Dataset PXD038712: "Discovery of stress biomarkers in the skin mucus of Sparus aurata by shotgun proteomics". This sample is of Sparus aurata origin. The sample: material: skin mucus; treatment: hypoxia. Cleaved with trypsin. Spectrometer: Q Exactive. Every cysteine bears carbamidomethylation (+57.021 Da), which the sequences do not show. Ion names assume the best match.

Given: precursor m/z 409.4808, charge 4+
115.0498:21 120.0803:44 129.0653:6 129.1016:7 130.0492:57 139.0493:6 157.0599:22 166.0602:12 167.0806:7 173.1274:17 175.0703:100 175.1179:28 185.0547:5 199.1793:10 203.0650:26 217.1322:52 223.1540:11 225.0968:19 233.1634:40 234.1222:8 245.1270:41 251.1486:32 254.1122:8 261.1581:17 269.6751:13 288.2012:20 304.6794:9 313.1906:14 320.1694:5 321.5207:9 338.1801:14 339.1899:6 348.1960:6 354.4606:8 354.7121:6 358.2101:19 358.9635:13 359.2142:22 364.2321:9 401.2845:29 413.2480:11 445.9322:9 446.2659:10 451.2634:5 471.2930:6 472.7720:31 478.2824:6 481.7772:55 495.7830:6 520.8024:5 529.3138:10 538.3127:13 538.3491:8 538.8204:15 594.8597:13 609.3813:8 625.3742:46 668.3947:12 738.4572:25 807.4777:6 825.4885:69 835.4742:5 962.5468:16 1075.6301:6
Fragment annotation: 120.0803 immonium F | 175.0703 a2 | 175.1179 y1 | 185.0547 b2-H2O | 203.0650 b2 | 217.1322 PF-CO internal | 223.1540 LH-CO internal | 225.0968 HS internal | 245.1270 PF internal | 251.1486 LH internal | 261.1581 y4-NH3++ | 269.6751 y4++ | 288.2012 y2 | 304.6794 y5-NH3++ | 313.1906 y5++ | 320.1694 LHS-H2O internal | 321.5207 y8+++ | 338.1801 LHS internal | 358.2101 PFI internal | 358.9635 y12++++ | 359.2142 y9+++ | 364.2321 ILH internal | 401.2845 y3 | 413.2480 y7++ | 445.9322 y11+++ | 446.2659 y11+++ isotope | 451.2634 ILHS internal | 471.2930 PFIL internal | 472.7720 y8-H2O++ | 478.2824 y12+++ | 481.7772 y8++ | 529.3138 y9-H2O++ | 594.8597 y10++ | 625.3742 y5 | 668.3947 y11++ | 738.4572 y6 | 807.4777 y7-H2O | 825.4885 y7 | 962.5468 y8 | 1075.6301 y9
Assignment: DSPFILHSISHLIR
Estimated confidence: confident, 99%
Other possibilities: none close
Formula: C75H119N21O20 | Monoisotopic mass: 1633.8940 Da | Matched intensity: 74% | Protein: Protein FAM111A-like (LOC115589220, A0A671UJ99) | Residues: 464-477 | Organism: Sparus aurata | Residues whose order the peaks leave open: D1-S2